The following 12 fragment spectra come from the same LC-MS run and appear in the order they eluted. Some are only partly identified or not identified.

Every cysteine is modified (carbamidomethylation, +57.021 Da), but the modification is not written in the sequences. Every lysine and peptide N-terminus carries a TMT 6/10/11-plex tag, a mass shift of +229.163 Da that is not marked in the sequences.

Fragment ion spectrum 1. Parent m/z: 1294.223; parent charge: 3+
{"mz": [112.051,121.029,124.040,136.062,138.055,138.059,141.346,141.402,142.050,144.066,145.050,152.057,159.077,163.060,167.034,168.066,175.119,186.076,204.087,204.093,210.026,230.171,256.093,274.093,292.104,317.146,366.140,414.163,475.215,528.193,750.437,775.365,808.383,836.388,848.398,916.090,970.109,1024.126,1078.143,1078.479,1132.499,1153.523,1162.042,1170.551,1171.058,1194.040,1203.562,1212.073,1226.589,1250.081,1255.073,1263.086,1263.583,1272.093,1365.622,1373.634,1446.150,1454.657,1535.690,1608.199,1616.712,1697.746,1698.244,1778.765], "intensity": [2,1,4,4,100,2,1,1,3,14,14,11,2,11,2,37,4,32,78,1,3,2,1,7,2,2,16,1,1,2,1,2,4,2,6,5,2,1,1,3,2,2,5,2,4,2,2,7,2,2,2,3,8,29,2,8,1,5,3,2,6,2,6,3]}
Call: unidentified

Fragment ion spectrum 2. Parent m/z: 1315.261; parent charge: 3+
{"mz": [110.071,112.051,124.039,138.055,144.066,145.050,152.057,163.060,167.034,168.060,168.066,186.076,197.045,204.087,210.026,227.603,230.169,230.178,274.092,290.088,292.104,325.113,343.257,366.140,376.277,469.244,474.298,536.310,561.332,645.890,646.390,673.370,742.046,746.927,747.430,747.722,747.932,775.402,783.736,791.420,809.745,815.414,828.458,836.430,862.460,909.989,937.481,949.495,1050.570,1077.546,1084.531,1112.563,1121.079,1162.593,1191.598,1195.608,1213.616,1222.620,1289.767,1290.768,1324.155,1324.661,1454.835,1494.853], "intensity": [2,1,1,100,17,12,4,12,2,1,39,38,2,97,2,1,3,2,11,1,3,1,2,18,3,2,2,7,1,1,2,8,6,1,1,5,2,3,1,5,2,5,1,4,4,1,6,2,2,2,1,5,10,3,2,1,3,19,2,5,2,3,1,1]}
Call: LMSTEASQNITYHCK, glycosylated (about 1703 Da of glycan, composition uncertain) (0.90)
Explained peaks: [(110.071, "imm(H)"), (138.055, "oxonium HexNAc fragment"), (144.066, "oxonium HexNAc fragment"), (168.066, "oxonium HexNAc-2H2O"), (186.076, "oxonium HexNAc-H2O"), (204.087, "oxonium HexNAc"), (343.257, "b1"), (366.140, "oxonium HexHexNAc"), (376.277, "y1"), (469.244, "y5^2"), (474.298, "b2"), (536.310, "y2"), (561.332, "b3"), (673.370, "y3"), (747.722, "Y0^3"), (791.420, "b5"), (815.414, "Y1^3"), (836.430, "y4"), (862.460, "b6"), (937.481, "y5"), (949.495, "b7"), (1050.570, "y6"), (1077.546, "b8"), (1121.079, "Y0^2"), (1191.598, "b9"), (1222.620, "Y1^2"), (1324.155, "Y2^2"), (1324.661, "Y2^2 13C")]

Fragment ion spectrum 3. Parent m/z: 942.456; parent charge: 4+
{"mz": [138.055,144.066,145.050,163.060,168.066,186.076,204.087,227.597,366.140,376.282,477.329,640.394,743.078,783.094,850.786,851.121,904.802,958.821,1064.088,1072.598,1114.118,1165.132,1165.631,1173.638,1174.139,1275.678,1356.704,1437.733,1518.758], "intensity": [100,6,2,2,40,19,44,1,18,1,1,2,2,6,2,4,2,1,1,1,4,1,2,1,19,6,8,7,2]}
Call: TIEQERNASFVYTK plus an N-glycan near 1623 Da; its composition is open (0.90)
Explained peaks: [(138.055, "oxonium HexNAc fragment"), (144.066, "oxonium HexNAc fragment"), (168.066, "oxonium HexNAc-2H2O"), (186.076, "oxonium HexNAc-H2O"), (204.087, "oxonium HexNAc"), (366.140, "oxonium HexHexNAc"), (376.282, "y1"), (477.329, "y2"), (640.394, "y3"), (783.094, "Y1^3"), (850.786, "Y2^3"), (851.121, "Y2^3 13C"), (904.802, "Y3^3"), (958.821, "Y4^3"), (1072.598, "Y0^2"), (1174.139, "Y1^2"), (1275.678, "Y2^2"), (1356.704, "Y3^2"), (1437.733, "Y4^2"), (1518.758, "Y5^2")]

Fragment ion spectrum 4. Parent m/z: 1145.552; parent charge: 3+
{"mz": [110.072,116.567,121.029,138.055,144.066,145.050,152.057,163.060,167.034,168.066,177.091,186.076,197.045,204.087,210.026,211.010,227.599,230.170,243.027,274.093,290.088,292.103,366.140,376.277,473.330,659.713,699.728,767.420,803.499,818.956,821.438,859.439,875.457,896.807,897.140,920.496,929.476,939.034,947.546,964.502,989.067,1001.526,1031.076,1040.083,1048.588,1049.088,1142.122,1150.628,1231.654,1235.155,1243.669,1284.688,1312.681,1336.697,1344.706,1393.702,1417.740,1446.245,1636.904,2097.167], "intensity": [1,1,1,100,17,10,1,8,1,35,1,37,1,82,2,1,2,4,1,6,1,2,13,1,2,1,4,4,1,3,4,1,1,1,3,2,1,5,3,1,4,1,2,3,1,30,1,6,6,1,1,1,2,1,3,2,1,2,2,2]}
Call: GELNSTLFSSRPK plus an N-glycan near 1541 Da; its composition is open (0.90)
Explained peaks: [(138.055, "oxonium HexNAc fragment"), (144.066, "oxonium HexNAc fragment"), (168.066, "oxonium HexNAc-2H2O"), (186.076, "oxonium HexNAc-H2O"), (204.087, "oxonium HexNAc"), (230.170, "cleaved tag"), (366.140, "oxonium HexHexNAc"), (376.277, "y1"), (473.330, "y2"), (699.728, "Y1^3"), (767.420, "Y2^3"), (803.499, "y5"), (821.438, "Y3^3"), (875.457, "Y4^3"), (929.476, "Y5^3"), (947.546, "Y0^2"), (1049.088, "Y1^2"), (1150.628, "Y2^2"), (1231.654, "Y3^2"), (1312.681, "Y4^2"), (1393.702, "Y5^2"), (2097.167, "Y1")]

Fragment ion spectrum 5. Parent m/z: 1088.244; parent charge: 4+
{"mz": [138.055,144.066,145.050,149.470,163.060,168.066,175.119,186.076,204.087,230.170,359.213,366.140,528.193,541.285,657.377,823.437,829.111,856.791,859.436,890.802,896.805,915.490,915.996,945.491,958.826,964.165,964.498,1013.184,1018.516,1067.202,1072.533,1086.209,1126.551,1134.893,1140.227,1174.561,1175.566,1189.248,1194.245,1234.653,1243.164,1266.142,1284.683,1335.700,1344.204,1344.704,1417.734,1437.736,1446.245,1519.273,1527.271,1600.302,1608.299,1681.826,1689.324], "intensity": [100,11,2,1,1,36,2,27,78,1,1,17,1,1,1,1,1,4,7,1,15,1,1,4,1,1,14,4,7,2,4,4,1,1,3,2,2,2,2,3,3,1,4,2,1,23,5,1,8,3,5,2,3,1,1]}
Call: EGLQSDWEVSKINGTHAR carrying about 1865 Da of N-glycan of unsettled composition (0.90)
Explained peaks: [(138.055, "oxonium HexNAc fragment"), (144.066, "oxonium HexNAc fragment"), (168.066, "oxonium HexNAc-2H2O"), (175.119, "y1"), (186.076, "oxonium HexNAc-H2O"), (204.087, "oxonium HexNAc"), (230.170, "cleaved tag"), (359.213, "b1"), (366.140, "oxonium HexHexNAc"), (528.193, "oxonium Hex2HexNAc"), (541.285, "y5"), (657.377, "b4"), (829.111, "Y0^3"), (859.436, "b6"), (896.805, "Y1^3"), (915.996, "b12^2"), (1018.516, "Y3^3"), (1072.533, "Y4^3"), (1126.551, "Y5^3"), (1174.561, "b8"), (1175.566, "b8 13C"), (1243.164, "Y0^2"), (1344.704, "Y1^2"), (1446.245, "Y2^2"), (1527.271, "Y3^2"), (1608.299, "Y4^2"), (1689.324, "Y5^2")]

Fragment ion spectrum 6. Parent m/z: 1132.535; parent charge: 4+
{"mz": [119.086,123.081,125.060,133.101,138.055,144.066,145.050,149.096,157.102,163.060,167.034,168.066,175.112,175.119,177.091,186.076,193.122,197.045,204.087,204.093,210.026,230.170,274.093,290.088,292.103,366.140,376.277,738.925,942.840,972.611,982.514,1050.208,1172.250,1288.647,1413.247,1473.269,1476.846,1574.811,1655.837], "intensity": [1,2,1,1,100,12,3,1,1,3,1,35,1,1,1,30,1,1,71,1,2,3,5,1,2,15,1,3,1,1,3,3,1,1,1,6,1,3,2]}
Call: unknown

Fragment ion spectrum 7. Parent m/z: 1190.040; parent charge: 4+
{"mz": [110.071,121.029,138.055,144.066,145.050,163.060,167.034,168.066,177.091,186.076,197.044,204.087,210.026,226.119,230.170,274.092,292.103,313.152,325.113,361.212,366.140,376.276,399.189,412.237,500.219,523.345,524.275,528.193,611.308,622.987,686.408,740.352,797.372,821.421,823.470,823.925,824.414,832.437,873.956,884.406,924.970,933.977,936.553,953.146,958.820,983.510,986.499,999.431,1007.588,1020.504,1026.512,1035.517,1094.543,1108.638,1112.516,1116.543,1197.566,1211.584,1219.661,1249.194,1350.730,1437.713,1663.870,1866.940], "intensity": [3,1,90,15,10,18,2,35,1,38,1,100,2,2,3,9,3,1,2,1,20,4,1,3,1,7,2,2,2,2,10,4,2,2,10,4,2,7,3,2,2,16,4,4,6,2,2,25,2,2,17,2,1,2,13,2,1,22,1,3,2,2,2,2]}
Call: MYSEGSDIVPQSNETALHYFK with an N-glycan of about 1882 Da, composition not settled, taking the precursor as the M+1 isotope peak (0.90)
Explained peaks: [(110.071, "imm(H)"), (138.055, "oxonium HexNAc fragment"), (144.066, "oxonium HexNAc fragment"), (168.066, "oxonium HexNAc-2H2O"), (186.076, "oxonium HexNAc-H2O"), (204.087, "oxonium HexNAc"), (226.119, "internal PQ"), (230.170, "cleaved tag"), (274.092, "oxonium NeuAc-H2O"), (292.103, "oxonium NeuAc"), (313.152, "internal PQS"), (361.212, "b1"), (366.140, "oxonium HexHexNAc"), (376.276, "y1"), (412.237, "y4^2"), (523.345, "y2"), (524.275, "b2"), (528.193, "oxonium Hex2HexNAc"), (611.308, "b3"), (686.408, "y3"), (740.352, "b4"), (797.372, "b5"), (823.470, "y4"), (823.925, "y12-17^2"), (832.437, "y12^2"), (884.406, "b6"), (936.553, "y5"), (958.820, "Y0^3"), (999.431, "b7"), (1007.588, "y6"), (1026.512, "Y1^3"), (1108.638, "y7"), (1112.516, "b8"), (1211.584, "b9"), (1219.661, "y8-18"), (1663.870, "y12")]

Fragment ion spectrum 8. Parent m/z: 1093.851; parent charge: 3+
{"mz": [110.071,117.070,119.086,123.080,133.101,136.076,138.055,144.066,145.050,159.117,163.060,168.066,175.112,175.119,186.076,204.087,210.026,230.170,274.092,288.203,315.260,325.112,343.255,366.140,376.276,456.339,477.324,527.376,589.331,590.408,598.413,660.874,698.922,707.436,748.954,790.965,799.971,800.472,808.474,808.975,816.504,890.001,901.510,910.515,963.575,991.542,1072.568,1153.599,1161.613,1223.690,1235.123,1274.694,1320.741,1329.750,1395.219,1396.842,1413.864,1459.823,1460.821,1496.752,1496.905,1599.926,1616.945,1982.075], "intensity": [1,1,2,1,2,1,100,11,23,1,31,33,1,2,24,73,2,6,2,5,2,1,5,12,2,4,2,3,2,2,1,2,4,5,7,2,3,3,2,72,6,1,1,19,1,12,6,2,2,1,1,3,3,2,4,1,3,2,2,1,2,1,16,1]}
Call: LLAANITAELR with an N-glycan of about 1865 Da, composition not settled, taking the precursor as the M+1 isotope peak (0.90)
Explained peaks: [(138.055, "oxonium HexNAc fragment"), (144.066, "oxonium HexNAc fragment"), (168.066, "oxonium HexNAc-2H2O"), (175.119, "y1"), (186.076, "oxonium HexNAc-H2O"), (204.087, "oxonium HexNAc"), (230.170, "cleaved tag"), (288.203, "y2"), (315.260, "a1"), (343.255, "b1"), (366.140, "oxonium HexHexNAc"), (456.339, "b2"), (527.376, "b3"), (589.331, "y5"), (598.413, "b4"), (707.436, "Y0^2"), (808.975, "Y1^2"), (910.515, "Y2^2"), (991.542, "Y3^2"), (1072.568, "Y4^2"), (1153.599, "Y5^2"), (1413.864, "Y0"), (1616.945, "Y1"), (1982.075, "Y3")]

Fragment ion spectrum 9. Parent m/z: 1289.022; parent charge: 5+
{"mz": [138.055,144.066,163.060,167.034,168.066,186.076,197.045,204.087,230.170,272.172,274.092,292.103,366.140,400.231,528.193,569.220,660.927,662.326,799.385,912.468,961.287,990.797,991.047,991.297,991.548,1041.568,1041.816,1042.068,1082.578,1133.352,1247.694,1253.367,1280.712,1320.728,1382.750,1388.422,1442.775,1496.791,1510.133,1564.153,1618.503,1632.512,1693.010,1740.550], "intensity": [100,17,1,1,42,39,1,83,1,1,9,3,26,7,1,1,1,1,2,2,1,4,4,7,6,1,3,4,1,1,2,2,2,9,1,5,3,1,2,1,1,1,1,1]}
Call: KVLINFFVGTDDKNSTQHIIHFDQPR carrying about 2684 Da of N-glycan of unsettled composition (0.90)
Explained peaks: [(138.055, "oxonium HexNAc fragment"), (144.066, "oxonium HexNAc fragment"), (168.066, "oxonium HexNAc-2H2O"), (186.076, "oxonium HexNAc-H2O"), (204.087, "oxonium HexNAc"), (230.170, "cleaved tag"), (272.172, "y2"), (274.092, "oxonium NeuAc-H2O"), (292.103, "oxonium NeuAc"), (366.140, "oxonium HexHexNAc"), (400.231, "y3"), (528.193, "oxonium Hex2HexNAc"), (660.927, "b7^2"), (662.326, "y5"), (799.385, "y6"), (912.468, "y7"), (990.797, "Y1^4"), (991.047, "Y1^4 13C"), (991.297, "Y1^4 13C2"), (991.548, "Y1^4 13C3"), (1041.568, "Y2^4"), (1041.816, "Y2^4 13C"), (1042.068, "Y2^4 13C2"), (1320.728, "Y1^3"), (1388.422, "Y2^3"), (1693.010, "b11")]

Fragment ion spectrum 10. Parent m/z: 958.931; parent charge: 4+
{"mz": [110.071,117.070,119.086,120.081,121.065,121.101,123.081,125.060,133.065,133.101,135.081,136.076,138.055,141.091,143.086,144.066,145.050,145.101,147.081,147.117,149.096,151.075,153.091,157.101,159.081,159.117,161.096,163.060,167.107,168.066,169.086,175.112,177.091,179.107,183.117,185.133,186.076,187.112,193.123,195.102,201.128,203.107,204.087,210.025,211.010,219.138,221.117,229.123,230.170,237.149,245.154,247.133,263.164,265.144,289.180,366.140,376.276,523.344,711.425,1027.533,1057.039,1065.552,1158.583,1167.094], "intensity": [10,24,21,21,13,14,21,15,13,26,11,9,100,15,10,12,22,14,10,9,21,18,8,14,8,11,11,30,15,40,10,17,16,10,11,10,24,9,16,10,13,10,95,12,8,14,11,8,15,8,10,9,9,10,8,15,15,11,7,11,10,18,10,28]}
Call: GYLTSFEMFN(HexNAc2Hex8)STFK (0.90)
PTMs: an N-glycan of composition HexNAc2Hex8 on N10
Chemical formula: C158[13C]8H256N20[15N]2O77S
From protein: Ectonucleoside triphosphate diphosphohydrolase 5 (Entpd5, Q9WUZ9)
Location: 222-235
Order not shown by the fragments: G1-E7, F9-N10, S11-T12
Explained peaks: [(120.081, "imm(F)"), (136.076, "imm(Y)"), (138.055, "oxonium HexNAc fragment"), (144.066, "oxonium HexNAc fragment"), (168.066, "oxonium HexNAc-2H2O"), (186.076, "oxonium HexNAc-H2O"), (204.087, "oxonium HexNAc"), (230.170, "cleaved tag"), (366.140, "oxonium HexHexNAc"), (376.276, "y1"), (523.344, "y2"), (711.425, "y4"), (1027.533, "b7"), (1065.552, "Y0^2"), (1158.583, "b8"), (1167.094, "Y1^2")]

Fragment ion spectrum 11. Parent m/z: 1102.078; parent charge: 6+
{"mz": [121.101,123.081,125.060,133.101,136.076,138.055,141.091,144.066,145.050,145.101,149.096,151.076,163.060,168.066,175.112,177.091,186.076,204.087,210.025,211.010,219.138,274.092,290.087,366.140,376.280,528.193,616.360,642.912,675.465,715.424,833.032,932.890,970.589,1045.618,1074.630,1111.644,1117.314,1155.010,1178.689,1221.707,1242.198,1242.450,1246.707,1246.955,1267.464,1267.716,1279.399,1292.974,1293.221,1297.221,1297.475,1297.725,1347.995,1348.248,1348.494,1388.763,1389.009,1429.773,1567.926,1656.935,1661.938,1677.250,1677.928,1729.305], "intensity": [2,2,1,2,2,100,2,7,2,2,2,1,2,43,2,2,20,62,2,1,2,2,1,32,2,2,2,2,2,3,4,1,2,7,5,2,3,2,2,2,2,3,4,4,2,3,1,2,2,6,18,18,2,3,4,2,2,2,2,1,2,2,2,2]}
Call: SLGEVNFTATAEALQSPELCGNKLTEVPALVHKDTVVK plus an N-glycan near 1623 Da; its composition is open, taking the precursor as the M+2 isotope peak (0.90)
Explained peaks: [(138.055, "oxonium HexNAc fragment"), (144.066, "oxonium HexNAc fragment"), (168.066, "oxonium HexNAc-2H2O"), (186.076, "oxonium HexNAc-H2O"), (204.087, "oxonium HexNAc"), (366.140, "oxonium HexHexNAc"), (376.280, "y1"), (528.193, "oxonium Hex2HexNAc"), (616.360, "b4"), (642.912, "y7^2"), (675.465, "y4"), (715.424, "b5"), (833.032, "y11^2"), (1045.618, "y22^3"), (1074.630, "y23^3"), (1117.314, "y24^3"), (1155.010, "y25^3"), (1178.689, "y26^3"), (1221.707, "y27^3"), (1297.221, "Y1^4"), (1297.475, "Y1^4 13C"), (1297.725, "Y1^4 13C2"), (1347.995, "Y2^4"), (1348.248, "Y2^4 13C"), (1348.494, "Y2^4 13C2"), (1567.926, "y22^2"), (1729.305, "Y1^3")]

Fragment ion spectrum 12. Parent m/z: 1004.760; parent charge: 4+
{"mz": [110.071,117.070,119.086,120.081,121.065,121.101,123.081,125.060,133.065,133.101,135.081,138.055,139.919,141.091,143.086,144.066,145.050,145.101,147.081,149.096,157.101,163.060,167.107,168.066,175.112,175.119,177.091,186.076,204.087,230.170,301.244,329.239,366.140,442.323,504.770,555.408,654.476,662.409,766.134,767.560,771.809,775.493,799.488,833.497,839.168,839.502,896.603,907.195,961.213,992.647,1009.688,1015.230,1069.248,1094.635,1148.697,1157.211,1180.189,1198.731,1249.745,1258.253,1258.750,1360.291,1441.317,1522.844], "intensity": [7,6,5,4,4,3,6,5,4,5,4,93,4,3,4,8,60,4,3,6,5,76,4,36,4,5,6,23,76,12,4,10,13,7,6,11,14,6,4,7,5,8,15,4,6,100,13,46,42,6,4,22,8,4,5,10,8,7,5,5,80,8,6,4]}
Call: no peptide assigned

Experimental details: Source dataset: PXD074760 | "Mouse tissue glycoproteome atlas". organism=Mus musculus. This study builds a tissue-resolved N-glycoproteome and proteome atlas of adult male and female C57BL/6N mice across 19 tissues to find sex-linked glycosylation differences. For each tissue, digests from five male and five female mice plus a pooled reference were TMT11plex-labelled, then analysed as HILIC-enriched glycopeptide and unenriched peptide fractions. RIPA lysis, acetone precipitation, reduction/alkylation, trypsin digestion, TMT11plex labelling per tissue (5 male, 5 female, pooled reference), ZIC-HILIC glycopeptide enrichment; nanoLC on Aurora column, Orbitrap Exploris 240, positive DDA, stepped HCD for glycopeptides. Conditions of this sample: strain: C57BL/6N; material: small intestine; extract: glycopeptide enriched (ZIC-HILIC); sex: 5 male and 5 female mice plus pooled reference in one TMT set. enzyme=trypsin. Spectra were recorded on Orbitrap Exploris 240 using HCD fragmentation.